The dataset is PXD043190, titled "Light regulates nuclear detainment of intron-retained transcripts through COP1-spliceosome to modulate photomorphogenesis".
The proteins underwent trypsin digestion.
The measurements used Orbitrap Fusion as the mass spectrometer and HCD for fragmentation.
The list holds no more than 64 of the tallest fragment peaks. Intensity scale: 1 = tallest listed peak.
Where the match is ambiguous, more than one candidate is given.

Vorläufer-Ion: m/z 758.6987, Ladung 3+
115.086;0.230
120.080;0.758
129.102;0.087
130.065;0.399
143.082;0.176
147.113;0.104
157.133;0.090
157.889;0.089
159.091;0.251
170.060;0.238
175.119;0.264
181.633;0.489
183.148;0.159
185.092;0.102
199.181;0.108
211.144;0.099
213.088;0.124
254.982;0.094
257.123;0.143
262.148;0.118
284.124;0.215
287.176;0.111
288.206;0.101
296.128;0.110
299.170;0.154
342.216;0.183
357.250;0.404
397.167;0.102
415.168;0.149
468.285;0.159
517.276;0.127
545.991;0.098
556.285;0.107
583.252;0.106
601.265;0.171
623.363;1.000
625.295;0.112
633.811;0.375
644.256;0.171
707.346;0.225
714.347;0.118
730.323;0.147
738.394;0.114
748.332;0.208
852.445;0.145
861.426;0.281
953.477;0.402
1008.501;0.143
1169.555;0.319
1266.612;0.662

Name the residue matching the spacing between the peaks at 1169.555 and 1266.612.
Gap of 97.057 observed, consistent with residue mass 97.053 for proline (P).

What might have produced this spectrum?
FPDAMSVIFPSETNDPTHLR, 0.99

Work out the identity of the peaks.
175.119: y1 | 288.206: y2 | 623.363: y5 | 738.394: y6 | 852.445: y7 | 953.477: y8 | 1169.555: y10 | 1266.612: y11 | 633.811: y11++ | 707.346: y12++ | 748.332: b7 | 861.426: b8 | 1008.501: b9 | 625.295: y11-NH3++ | 730.323: b7-H2O | 185.092: internal-PS | 213.088: internal-PD | 284.124: internal-PDA | 415.168: internal-PDAM | 601.265: internal-PDAMSV | 644.256: internal-PSETND | 120.080: imm(F)

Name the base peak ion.
The ion observed at m/z 623.363 is y5. It represents the last 5 residues (PTHLR), charge 1+.

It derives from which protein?
Small ribosomal subunit protein bS20c (AT9943_LOCUS11094, A0A7G2ELT2), residues 471 to 490; number of other genes with the same peptide: 3.

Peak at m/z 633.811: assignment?
That's y11++ at m/z 633.811, in other words the last 11 residues (PSETNDPTHLR), charge 2+.

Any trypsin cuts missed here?
No, none.